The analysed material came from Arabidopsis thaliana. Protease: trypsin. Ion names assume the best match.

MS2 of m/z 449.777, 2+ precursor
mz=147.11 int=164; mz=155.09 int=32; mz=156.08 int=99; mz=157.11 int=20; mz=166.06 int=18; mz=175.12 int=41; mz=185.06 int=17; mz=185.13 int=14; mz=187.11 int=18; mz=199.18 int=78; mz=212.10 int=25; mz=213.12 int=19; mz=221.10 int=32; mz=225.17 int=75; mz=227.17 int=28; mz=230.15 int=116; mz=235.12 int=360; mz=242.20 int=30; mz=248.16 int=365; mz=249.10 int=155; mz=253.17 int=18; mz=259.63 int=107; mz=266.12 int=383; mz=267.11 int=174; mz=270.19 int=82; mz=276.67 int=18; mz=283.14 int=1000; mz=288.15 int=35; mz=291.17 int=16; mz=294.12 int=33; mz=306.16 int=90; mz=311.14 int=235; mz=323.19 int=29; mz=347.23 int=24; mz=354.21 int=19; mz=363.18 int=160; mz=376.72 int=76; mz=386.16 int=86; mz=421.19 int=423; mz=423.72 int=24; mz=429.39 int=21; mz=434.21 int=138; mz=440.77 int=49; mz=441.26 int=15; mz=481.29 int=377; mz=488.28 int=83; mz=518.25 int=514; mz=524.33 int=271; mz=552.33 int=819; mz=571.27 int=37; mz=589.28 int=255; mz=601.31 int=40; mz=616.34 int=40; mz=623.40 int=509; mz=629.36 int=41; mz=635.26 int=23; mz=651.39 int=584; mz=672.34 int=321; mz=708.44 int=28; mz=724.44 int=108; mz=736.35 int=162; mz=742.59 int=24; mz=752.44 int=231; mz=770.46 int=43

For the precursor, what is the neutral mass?
Neutral mass = 2 × (m/z − 1.00728) = 897.539 Da.

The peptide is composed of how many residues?
A total of 8 residues.

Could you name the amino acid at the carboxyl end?
Lysine (K)

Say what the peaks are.
y1 at 147.11; y2-H2O at 230.15; a2 at 242.20; y2 at 248.16; b2-NH3 at 253.17; b2 at 270.19; b5²⁺ at 276.67; y3 at 347.23; b7²⁺ at 376.72; precursor-H2O²⁺ at 440.77; precursor-NH3²⁺ at 441.26; b4 at 481.29; a5 at 524.33; b5 at 552.33; a6 at 623.40; y6 at 629.36; b6 at 651.39; a7 at 724.44; b7 at 752.44

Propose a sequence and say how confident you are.
RIPNAVTK - 0.95

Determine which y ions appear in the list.
y1, y2, y3 and y6.

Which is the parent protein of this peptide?
Probable alpha,alpha-trehalose-phosphate synthase [UDP-forming] 11 (TPS11, Q9ZV48), residues 25 to 32; the same sequence is also encoded elsewhere (other genes: 3).

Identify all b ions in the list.
b2, b4, b5, b6 and b7.